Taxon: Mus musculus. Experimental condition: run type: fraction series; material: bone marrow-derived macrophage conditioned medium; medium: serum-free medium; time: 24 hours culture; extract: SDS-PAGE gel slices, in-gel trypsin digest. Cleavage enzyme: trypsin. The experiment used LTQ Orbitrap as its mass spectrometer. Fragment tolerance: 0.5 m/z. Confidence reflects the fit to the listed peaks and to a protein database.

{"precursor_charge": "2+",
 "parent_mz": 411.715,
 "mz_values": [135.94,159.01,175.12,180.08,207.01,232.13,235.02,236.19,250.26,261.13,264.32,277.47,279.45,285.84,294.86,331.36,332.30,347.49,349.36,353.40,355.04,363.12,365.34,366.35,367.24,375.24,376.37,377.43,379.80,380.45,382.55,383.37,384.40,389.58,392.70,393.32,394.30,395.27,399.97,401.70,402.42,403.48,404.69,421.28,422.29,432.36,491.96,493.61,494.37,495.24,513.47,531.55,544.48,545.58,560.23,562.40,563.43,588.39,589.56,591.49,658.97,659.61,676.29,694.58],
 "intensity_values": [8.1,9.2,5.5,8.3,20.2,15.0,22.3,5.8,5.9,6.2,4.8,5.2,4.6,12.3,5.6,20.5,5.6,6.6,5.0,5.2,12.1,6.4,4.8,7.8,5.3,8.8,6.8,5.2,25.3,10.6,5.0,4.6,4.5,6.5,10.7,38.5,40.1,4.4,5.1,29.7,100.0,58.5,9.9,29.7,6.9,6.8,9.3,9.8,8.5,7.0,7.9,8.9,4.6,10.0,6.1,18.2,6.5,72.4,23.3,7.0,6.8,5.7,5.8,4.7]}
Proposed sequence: YAE[+57.0215]AVGR (confidence 0.80); or [+57.0215]-YAEAVGR (confidence 0.10)
From protein: Phosphoglycerate kinase 1 (Pgk1, P09411)
Residues: 324-330
Protein's organism: Mus musculus
Marked peaks, taking the likeliest candidate: [(175.12, "y1"), (232.13, "y2"), (331.36, "y3"), (402.42, "y4"), (588.39, "y5"), (235.02, "b2"), (421.28, "b3"), (591.49, "b5"), (207.01, "a2"), (393.32, "a3"), (422.29, "b3 isotope"), (589.56, "y5 isotope")]